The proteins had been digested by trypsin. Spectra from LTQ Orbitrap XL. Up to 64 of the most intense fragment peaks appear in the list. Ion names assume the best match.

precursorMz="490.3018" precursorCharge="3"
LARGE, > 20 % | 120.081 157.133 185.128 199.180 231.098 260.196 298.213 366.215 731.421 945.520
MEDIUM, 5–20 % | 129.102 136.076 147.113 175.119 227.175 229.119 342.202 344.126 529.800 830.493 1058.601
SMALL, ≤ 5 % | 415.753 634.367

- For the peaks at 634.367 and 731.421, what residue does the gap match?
  Taking the difference yields 97.054, in agreement with proline (P), residue mass 97.053.

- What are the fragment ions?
  731.421 = y6, 185.128 = b2, 366.215 = y6^2+, 199.180 = internal LI-28, 157.133 = a2, 945.520 = y8, 298.213 = b3, 227.175 = internal LI, 1058.601 = y9, 529.800 = y9^2+, 342.202 = internal ILD, 175.119 = y1, 830.493 = y7, 229.119 = internal LD, 415.753 = y7^2+, 634.367 = y5

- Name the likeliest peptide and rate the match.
  IALILDVPSMLKR (99%)

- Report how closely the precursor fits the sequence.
  Error -0.8 ppm vs. calculated m/z 490.3022.

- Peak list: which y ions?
  y1, y5, y6, y7, y8 and y9.

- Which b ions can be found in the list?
  b2 and b3.

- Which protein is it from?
  Chemotaxis protein CheA (cheA, Q88EW4), residues 729 to 741.